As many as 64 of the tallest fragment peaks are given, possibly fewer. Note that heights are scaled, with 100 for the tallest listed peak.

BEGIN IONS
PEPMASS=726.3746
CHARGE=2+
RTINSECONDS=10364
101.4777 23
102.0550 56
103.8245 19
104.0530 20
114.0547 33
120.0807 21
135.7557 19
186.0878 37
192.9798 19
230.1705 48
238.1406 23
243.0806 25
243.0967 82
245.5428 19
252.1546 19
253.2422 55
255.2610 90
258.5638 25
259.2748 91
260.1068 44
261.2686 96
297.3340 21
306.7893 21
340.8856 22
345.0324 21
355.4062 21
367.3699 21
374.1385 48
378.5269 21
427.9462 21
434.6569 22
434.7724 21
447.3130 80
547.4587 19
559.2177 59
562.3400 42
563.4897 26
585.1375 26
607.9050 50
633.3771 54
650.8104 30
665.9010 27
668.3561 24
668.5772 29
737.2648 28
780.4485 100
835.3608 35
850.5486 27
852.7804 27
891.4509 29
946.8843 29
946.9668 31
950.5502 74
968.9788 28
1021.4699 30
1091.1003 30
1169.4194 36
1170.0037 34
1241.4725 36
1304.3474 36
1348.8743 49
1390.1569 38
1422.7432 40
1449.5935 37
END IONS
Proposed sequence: (ac)-AEMQGIFADAK(tmt)
Estimated confidence: secure
Elemental formula: C61[13C]4H103N14[15N]O20S
Matched intensity: 30%
Backbone bonds with an ion: 9 of 10
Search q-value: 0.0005
Organism: Mytilus galloprovincialis
Precursor neutral mass: 1450.735 Da
Order taken from the database: A10-K11
Peak labels:
y2	447.3130
y3	562.3400
y4	633.3771
y5	780.4485
y7	950.5502
b1	114.0547
b2	243.0967
b3	374.1385
b5	559.2177
immonium E	102.0550
immonium M	104.0530
immonium F	120.0807
whole tag	230.1705

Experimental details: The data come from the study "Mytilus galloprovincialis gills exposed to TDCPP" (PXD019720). Species: Mytilus galloprovincialis. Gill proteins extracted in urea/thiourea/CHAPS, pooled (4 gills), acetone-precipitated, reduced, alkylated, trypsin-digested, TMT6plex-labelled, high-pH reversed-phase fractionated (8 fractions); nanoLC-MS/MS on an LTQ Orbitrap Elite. The sample: run type: fraction series; material: gills; mixed conditions: control, solvent control (acetone) and TDCPP 10 µg/L at 7 and 28 days; extract: high pH reversed-phase peptide fraction; fraction: fraction 3. Enzymatic digestion was performed using trypsin. MS instrument: LTQ Orbitrap Elite.